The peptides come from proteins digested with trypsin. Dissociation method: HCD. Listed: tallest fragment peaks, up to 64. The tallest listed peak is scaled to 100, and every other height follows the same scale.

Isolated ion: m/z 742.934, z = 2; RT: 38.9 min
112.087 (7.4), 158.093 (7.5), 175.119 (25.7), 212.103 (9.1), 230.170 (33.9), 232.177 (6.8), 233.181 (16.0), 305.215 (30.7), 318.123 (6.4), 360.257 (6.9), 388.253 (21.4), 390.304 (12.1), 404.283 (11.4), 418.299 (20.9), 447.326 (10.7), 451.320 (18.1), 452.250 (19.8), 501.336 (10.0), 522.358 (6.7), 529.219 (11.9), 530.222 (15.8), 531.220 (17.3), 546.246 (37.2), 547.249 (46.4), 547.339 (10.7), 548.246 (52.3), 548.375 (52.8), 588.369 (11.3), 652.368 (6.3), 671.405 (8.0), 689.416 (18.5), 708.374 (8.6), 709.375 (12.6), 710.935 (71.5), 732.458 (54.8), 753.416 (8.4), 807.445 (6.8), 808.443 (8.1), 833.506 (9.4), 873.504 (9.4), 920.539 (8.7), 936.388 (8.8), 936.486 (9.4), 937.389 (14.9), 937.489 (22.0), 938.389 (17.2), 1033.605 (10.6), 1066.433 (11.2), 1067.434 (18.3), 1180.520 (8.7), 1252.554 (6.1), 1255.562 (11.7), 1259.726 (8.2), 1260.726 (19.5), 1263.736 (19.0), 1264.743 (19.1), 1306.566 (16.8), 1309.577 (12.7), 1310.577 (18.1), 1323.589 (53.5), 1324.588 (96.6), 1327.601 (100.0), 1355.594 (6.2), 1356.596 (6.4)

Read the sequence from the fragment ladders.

For the precursor at m/z 742.934 in charge state 2+, the neutral mass is 1483.853 Da.

y ladder as read from the C-terminus, with water plus a proton (19.018) as the base:
y1 451.320: +432.302 = K(+304.21)
y2 548.375: +97.055 = P
y4 732.458: +184.083 = a gap that fits P + S (order open)
y5 833.506: +101.048 = T
y6 920.539: +87.033 = S
The whole peptide (MH+) lies 564.32 above the last y ion, matching a gap that fits L/I + M(+15.99), or P + Y, after taking off the terminal +304.21 (order open)

b ladder, starting at 1.007 for a proton, read from the N-terminus:
b1 452.250: +451.243 = M(+15.99) with the terminal +304.21
b3 652.368: +200.118 = a gap that fits L/I + S, or T + V (order open)
b4 753.416: +101.048 = T

Given the precursor mass, the b ion at 452.250 and the y ion at 920.539 break bonds that are 113.08 apart: L/I

The steps fix [TMTpro]-M[Oxidation]LST[gap 184.083]PK[TMTpro], where a mass stands for residues that they leave open. I and L are not distinguished.

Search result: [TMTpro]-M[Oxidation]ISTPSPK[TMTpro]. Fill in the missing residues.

184.083 = PS (calculated 184.085)
Peptide mass: 1483.857 Da (calculated).

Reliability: 99%
Peak identities: 305.215 is whole tag; 451.320 is y1; 452.250 is b1; 501.336 is b2-CH4SO; 548.375 is y2; 588.369 is b3-CH4SO; 652.368 is b3; 689.416 is b4-CH4SO; 710.935 is parent-CH4SO(2+); 732.458 is y4; 753.416 is b4; 833.506 is y5; 873.504 is b6-CH4SO; 920.539 is y6